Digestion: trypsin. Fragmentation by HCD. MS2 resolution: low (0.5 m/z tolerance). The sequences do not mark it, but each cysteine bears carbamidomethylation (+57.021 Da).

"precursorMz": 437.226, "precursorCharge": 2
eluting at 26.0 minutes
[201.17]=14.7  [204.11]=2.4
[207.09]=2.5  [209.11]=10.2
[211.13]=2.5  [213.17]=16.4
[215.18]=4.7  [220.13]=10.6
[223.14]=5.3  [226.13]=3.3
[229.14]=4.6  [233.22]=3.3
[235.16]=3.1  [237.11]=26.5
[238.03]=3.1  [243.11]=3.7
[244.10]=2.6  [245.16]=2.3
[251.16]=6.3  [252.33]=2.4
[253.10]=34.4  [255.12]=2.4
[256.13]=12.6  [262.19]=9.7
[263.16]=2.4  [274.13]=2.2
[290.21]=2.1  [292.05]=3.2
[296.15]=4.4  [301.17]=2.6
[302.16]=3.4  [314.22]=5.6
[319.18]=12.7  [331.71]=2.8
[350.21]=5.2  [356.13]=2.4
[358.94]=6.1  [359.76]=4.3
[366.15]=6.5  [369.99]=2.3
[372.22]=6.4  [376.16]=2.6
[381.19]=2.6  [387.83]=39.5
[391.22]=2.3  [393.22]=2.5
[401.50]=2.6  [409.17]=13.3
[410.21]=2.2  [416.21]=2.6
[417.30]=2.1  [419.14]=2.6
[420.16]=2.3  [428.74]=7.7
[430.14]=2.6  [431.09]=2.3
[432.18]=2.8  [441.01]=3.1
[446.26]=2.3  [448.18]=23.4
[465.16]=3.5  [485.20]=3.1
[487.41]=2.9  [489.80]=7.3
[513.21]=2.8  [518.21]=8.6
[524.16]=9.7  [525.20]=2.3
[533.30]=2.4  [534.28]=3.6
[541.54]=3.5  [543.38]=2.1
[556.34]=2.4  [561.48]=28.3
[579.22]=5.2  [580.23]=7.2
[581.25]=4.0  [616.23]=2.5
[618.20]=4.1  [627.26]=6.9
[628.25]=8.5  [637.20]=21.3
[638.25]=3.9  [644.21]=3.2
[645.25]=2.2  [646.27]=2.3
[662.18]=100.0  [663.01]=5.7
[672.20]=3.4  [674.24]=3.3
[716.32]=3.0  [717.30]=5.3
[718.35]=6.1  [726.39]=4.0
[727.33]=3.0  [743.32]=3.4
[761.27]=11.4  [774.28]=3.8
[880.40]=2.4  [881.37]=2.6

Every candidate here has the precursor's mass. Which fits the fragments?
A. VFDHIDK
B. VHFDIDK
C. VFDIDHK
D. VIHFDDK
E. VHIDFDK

Answer: E

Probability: 0.99
Fragment assignments:
ion	m/z
a2	209.11
b2	237.11
y2	262.19
y5^2+	319.18
b3	350.21
y6^2+	387.83
y3	409.17
y3 isotope	410.21
b4	465.16
y4	524.16
y4 isotope	525.20
y5	637.20
y5 isotope	638.25